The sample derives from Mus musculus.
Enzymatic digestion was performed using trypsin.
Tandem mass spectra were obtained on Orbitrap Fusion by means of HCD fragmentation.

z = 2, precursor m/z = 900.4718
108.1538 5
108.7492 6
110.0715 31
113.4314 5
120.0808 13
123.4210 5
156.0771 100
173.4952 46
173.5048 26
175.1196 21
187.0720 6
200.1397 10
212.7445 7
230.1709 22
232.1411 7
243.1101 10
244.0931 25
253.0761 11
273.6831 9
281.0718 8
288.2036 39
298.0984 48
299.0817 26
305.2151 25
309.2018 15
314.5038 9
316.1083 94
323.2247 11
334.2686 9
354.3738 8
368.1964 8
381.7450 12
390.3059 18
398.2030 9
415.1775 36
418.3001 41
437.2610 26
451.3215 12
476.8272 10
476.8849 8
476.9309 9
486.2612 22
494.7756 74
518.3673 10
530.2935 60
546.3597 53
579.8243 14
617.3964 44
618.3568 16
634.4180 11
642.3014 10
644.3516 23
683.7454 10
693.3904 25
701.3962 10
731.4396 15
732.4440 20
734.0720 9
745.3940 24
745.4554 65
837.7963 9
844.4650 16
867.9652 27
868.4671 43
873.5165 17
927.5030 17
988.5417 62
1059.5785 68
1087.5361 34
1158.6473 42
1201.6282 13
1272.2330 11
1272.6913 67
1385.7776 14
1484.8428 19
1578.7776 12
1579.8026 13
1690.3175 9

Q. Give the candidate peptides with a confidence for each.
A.
  [TMTpro]-LQAQQDAVNIVC[Carbamidomethyl]H, confident, 99%

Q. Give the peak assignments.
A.
* 110.0715 = Imm-H
* 156.0771 = y1
* 187.0720 = int DA
* 244.0931 = int QD
* 298.0984 = y2-H2O
* 305.2151 = whole tag
* 316.1083 = y2
* 390.3059 = a1
* 415.1775 = y3
* 418.3001 = b1
* 518.3673 = a2
* 546.3597 = b2
* 617.3964 = b3
* 642.3014 = y5
* 745.4554 = b4
* 873.5165 = b5
* 988.5417 = b6
* 1059.5785 = b7
* 1158.6473 = b8
* 1272.6913 = b9
* 1385.7776 = b10
* 1484.8428 = b11

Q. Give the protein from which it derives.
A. 26S proteasome non-ATPase regulatory subunit 4 (Psmd4, O35226), residues 26 to 38.

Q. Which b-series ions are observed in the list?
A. b1, b2, b3, b4, b5, b6, b7, b8, b9, b10 and b11.

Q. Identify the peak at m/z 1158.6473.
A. The peak at m/z 1158.6473 is b8: the first 8 residues (LQAQQDAV), charge 1+.

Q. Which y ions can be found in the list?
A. y1, y2, y3 and y5.